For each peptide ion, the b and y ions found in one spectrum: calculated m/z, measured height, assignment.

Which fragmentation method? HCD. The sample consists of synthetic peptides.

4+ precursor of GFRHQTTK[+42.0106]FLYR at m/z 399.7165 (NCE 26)
998.517 4 (b8)
828.411 7 (b7)
727.363 1 (b6)
626.316 6 (b5)
598.335 25 (y4)
573.296 14 (b9 2+)
499.762 55 (b8 2+)
498.257 7 (b4)
485.771 8 (y7 2+)
451.266 66 (y3)
414.709 14 (b7 2+)
364.185 12 (b6 2+)
361.198 3 (b3)
338.182 100 (y2)
313.662 3 (b5 2+)
299.671 1 (y4 2+)
226.137 1 (y3 2+)
175.119 19 (y1)

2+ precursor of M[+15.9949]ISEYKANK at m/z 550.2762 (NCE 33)
952.510 13 (y8)
839.426 100 (y7)
752.394 16 (y6)
623.351 24 (y5)
460.288 15 (y4)
420.217 7 (y7 2+)
348.159 6 (b3)
332.193 21 (y3)
261.156 10 (y2)
261.127 24 (b2)
147.113 22 (y1)

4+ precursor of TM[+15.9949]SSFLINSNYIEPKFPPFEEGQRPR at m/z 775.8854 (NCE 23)
1052.534 20 (y17 2+)
995.513 40 (y16 2+)
951.484 60 (y24 3+)
943.790 40 (b24 3+)
893.462 40 (y22 3+)
857.439 40 (y14 2+)
844.440 40 (y21 3+)
806.745 60 (y20 3+)
792.918 60 (y13 2+)
769.050 60 (y19 3+)
744.391 20 (y12 2+)
731.036 20 (y18 3+)
606.810 40 (y10 2+)
336.122 20 (b3)
249.090 100 (b2)

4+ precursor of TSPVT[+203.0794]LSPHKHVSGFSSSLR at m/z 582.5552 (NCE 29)
1076.548 7 (y10)
972.003 23 (y16 2+)
939.489 17 (y9)
840.421 75 (y8)
819.939 36 (y15 2+)
763.397 100 (y14 2+)
753.389 20 (y7)
719.881 70 (y13 2+)
713.711 57 (y18 3+)
681.360 7 (y17 3+)
671.355 30 (y12 2+)
602.825 6 (y11 2+)
538.778 8 (y10 2+)
462.267 6 (y4)
385.208 8 (b4)
288.203 4 (y2)
189.087 69 (b2)
175.119 7 (y1)

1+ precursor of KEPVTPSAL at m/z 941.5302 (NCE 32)
810.436 13 (b8)
684.393 69 (y7)
555.314 73 (b5)
488.271 50 (y5)
454.266 19 (b4)
387.224 100 (y4)
258.145 14 (b2)

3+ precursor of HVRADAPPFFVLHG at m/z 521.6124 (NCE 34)
1237.648 1 (b11)
1138.579 8 (b10)
991.511 14 (b9)
984.530 2 (y9)
913.493 4 (y8)
816.440 27 (y7)
747.390 3 (b7)
719.388 9 (y6)
650.337 89 (b6)
619.327 7 (b11 2+)
579.300 46 (b5)
572.319 14 (y5)
569.793 39 (b10 2+)
496.259 47 (b9 2+)
464.273 2 (b4)
457.250 12 (y8 2+)
425.251 7 (y4)
422.725 27 (b8 2+)
408.724 12 (y7 2+)
374.198 100 (b7 2+)
360.197 7 (y6 2+)
326.182 32 (y3)
325.672 44 (b6 2+)
290.154 73 (b5 2+)
237.135 4 (b2)
213.098 73 (y2)

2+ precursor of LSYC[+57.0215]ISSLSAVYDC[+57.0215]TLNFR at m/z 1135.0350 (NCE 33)
1745.853 5 (y15)
1632.769 47 (y14)
1545.737 27 (y13)
1458.705 24 (y12)
1345.620 100 (y11)
1258.589 48 (y10)
1187.551 46 (y9)
1088.483 79 (y8)
925.420 38 (y7)
810.393 57 (y6)
650.362 11 (y5)
637.301 4 (b5)
549.314 9 (y4)
524.217 25 (b4)
436.230 14 (y3)
322.187 8 (y2)
201.123 12 (b2)
175.119 13 (y1)

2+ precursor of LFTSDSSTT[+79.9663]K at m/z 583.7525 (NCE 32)
1053.414 15 (y9)
906.345 100 (y8)
805.298 31 (y7)
718.266 15 (y6)
603.239 18 (y5)
516.207 5 (y4)
429.174 3 (y3)
362.207 7 (b3)
261.160 48 (b2)
147.113 11 (y1)

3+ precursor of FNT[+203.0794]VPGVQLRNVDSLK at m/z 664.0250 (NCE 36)
1424.822 4 (y13)
1325.754 100 (y12)
1228.701 7 (y11)
1171.679 1 (y10)
1072.611 7 (y9)
944.552 3 (y8)
831.468 3 (y7)
712.915 9 (y13 2+)
663.380 91 (y12 2+)
614.854 3 (y11 2+)
462.256 4 (y4)
347.229 14 (y3)
262.119 52 (b2)
260.197 5 (y2)
147.113 16 (y1)